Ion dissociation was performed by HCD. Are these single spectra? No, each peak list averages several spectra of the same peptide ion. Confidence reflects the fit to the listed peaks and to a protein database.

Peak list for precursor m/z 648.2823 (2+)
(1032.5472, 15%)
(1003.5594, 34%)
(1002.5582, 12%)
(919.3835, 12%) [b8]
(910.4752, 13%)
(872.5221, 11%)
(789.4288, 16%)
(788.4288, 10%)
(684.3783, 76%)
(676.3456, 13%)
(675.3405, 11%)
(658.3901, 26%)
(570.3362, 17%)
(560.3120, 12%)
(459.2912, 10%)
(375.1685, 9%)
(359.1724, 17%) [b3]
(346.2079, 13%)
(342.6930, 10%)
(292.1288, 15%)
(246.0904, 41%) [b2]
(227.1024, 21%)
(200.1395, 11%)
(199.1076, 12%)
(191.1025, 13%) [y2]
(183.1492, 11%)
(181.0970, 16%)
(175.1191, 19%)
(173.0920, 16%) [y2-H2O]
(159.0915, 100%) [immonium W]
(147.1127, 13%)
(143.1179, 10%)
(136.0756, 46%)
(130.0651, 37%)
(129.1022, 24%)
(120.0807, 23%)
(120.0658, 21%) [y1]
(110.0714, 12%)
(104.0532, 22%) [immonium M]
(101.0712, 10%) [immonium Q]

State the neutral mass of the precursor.
From (m/z − 1.00728) × 2 we get 1294.550 Da.

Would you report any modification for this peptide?
Negative.

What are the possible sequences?
MNIDTDTQWAT
Match confidence: 99%

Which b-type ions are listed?
b2, b3 and b8.